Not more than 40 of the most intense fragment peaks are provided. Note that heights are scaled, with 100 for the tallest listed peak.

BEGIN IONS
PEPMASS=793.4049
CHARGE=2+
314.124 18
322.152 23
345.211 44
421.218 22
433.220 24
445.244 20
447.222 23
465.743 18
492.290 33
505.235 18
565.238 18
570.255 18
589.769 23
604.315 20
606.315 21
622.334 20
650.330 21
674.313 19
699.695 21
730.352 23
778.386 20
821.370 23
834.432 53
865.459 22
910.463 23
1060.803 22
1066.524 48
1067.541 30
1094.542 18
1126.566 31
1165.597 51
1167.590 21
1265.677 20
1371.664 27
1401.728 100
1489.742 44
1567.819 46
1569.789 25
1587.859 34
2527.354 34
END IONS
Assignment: PSHVVTMLDNFPTK
Confidence in the match: 0.99
Theoretical neutral mass: 1584.7970 Da
Matched intensity: 38%
Cleavages seen: 9 of 13
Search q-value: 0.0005
From protein: Citrate synthase (Csl, Q80X68)
Protein's organism: Mus musculus
Specificity: one end was not made by the enzyme
Matched peaks: 322.152 (b3) | 345.211 (y3) | 421.218 (b4) | 492.290 (y4) | 606.315 (y5) | 834.432 (y7) | 865.459 (b8) | 1066.524 (y9) | 1094.542 (b10) | 1165.597 (y10) | 1401.728 (y12)

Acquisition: The sample under study is from Mus musculus. Recorded for this sample: material: sperm from caudal epididymis; time: 8 weeks old; multiplexed genotypes: Tmem232 knockout and wild type. Proteolysis was carried out with trypsin. What were the spectra measured on? timsTOF Pro. Processing: isotope clusters collapsed and converted to charge 1; other peaks left as measured.